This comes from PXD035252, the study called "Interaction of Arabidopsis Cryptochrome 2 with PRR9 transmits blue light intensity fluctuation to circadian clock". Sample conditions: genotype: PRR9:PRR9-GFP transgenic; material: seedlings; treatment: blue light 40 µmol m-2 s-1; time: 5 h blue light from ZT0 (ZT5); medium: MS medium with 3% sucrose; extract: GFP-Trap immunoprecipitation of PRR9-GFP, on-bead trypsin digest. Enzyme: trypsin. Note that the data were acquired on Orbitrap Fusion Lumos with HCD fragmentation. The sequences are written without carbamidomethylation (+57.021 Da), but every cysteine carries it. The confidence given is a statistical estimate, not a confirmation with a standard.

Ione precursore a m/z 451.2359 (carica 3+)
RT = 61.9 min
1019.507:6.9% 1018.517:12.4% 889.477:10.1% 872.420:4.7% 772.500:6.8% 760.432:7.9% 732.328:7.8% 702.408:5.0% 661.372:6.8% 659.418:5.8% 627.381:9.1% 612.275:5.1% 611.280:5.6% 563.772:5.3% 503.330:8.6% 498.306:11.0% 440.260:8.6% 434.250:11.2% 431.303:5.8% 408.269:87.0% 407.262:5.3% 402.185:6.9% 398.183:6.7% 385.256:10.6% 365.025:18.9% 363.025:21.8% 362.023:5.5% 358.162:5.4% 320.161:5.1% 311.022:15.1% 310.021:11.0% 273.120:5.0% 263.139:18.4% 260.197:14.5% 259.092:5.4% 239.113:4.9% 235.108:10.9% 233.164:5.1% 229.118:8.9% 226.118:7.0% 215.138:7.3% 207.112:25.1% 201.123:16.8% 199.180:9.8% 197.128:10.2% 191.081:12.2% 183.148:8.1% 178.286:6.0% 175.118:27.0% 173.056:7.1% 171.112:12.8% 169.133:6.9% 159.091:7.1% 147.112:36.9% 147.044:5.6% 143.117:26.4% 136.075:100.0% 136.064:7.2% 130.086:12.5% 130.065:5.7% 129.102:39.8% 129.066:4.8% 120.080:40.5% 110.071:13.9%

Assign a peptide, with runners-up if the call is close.
YAVEEVYHTLK (99%)

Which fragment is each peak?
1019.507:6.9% [n/a] 1018.517:12.4% [y8] 889.477:10.1% [y7] 872.420:4.7% [n/a] 772.500:6.8% [n/a] 760.432:7.9% [y6] 732.328:7.8% [n/a] 702.408:5.0% [n/a] 661.372:6.8% [y5] 659.418:5.8% [n/a] 627.381:9.1% [n/a] 612.275:5.1% [n/a] 611.280:5.6% [n/a] 563.772:5.3% [n/a] 503.330:8.6% [n/a] 498.306:11.0% [y4] 440.260:8.6% [n/a] 434.250:11.2% [n/a] 431.303:5.8% [n/a] 408.269:87.0% [n/a] 407.262:5.3% [n/a] 402.185:6.9% [n/a] 398.183:6.7% [n/a] 385.256:10.6% [n/a] 365.025:18.9% [n/a] 363.025:21.8% [n/a] 362.023:5.5% [n/a] 358.162:5.4% [VEE internal] 320.161:5.1% [n/a] 311.022:15.1% [n/a] 310.021:11.0% [n/a] 273.120:5.0% [n/a] 263.139:18.4% [n/a] 260.197:14.5% [y2] 259.092:5.4% [n/a] 239.113:4.9% [n/a] 235.108:10.9% [b2] 233.164:5.1% [n/a] 229.118:8.9% [n/a] 226.118:7.0% [n/a] 215.138:7.3% [n/a] 207.112:25.1% [a2] 201.123:16.8% [n/a] 199.180:9.8% [n/a] 197.128:10.2% [n/a] 191.081:12.2% [n/a] 183.148:8.1% [n/a] 178.286:6.0% [n/a] 175.118:27.0% [n/a] 173.056:7.1% [n/a] 171.112:12.8% [n/a] 169.133:6.9% [n/a] 159.091:7.1% [n/a] 147.112:36.9% [y1] 147.044:5.6% [n/a] 143.117:26.4% [n/a] 136.075:100.0% [imm. Y] 136.064:7.2% [n/a] 130.086:12.5% [y1-NH3] 130.065:5.7% [n/a] 129.102:39.8% [y1-H2O] 129.066:4.8% [n/a] 120.080:40.5% [n/a] 110.071:13.9% [imm. H]